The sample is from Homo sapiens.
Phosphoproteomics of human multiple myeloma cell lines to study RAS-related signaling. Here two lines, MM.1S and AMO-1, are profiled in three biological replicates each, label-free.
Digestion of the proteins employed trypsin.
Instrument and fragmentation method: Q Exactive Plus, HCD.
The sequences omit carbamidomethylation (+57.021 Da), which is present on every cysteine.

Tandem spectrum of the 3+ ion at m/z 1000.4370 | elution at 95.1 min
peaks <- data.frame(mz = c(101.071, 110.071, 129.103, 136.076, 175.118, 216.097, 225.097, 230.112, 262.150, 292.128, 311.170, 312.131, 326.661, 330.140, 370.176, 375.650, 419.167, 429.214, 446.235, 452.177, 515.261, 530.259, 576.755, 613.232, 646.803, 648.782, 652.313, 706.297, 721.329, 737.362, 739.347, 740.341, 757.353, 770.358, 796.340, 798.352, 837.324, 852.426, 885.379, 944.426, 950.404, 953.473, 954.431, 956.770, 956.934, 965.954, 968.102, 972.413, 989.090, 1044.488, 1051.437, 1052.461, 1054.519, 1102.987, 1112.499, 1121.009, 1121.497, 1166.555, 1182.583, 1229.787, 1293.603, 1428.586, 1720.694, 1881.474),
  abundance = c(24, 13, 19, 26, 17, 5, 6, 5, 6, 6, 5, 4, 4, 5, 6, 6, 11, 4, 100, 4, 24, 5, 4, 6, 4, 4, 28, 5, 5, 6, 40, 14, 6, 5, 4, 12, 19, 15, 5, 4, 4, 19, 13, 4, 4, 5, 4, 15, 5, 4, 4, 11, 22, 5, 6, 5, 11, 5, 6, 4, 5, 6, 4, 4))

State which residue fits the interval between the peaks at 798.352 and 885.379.
The match is serine (S): gap 87.027, residue mass 87.032.

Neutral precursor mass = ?
It is 2998.289 Da, since (m/z − 1.00728) × 3 gives that value.

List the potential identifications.
LSQNSMHSSPASSNYQQTTISHS[Phospho]PSSR (prob. 0.98)

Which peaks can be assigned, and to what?
101.071 = imm. Q; 110.071 = imm. H; 136.076 = imm. Y; 175.118 = y1; 216.097 = int(SQ); 225.097 = int(HS); 230.112 = int(QT); 262.150 = y2; 292.128 = int(YQ); 311.170 = b3-18; 312.131 = int(HSS); 326.661 = y6-98(2+); 330.140 = int(SQN); 370.176 = y7-98(2+); 375.650 = y6(2+); 419.167 = y7(2+); 429.214 = y4-17; 446.235 = y4; 452.177 = int(SSNY); 515.261 = y5-98; 530.259 = b5; 576.755 = y10(2+); 613.232 = y5; 648.782 = b13-18(2+); 652.313 = y6-98; 706.297 = b14-17(2+); 737.362 = y13-98(2+); 739.347 = y7-98; 770.358 = a7; 796.340 = b15(2+); 798.352 = b7; 837.324 = y7; 852.426 = y8-98; 885.379 = b8; 944.426 = a9; 950.404 = y8; 953.473 = y9-98; 972.413 = b9; 1054.519 = y10-98; 1121.009 = y21-98(2+); 1182.583 = y11-98

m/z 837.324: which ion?
For m/z 837.324, the assignment is y7: the last 7 residues (SHSPSSR), charge 1+.

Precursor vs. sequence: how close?
By calculation the m/z is 1000.4365, which means an error of +0.5 ppm.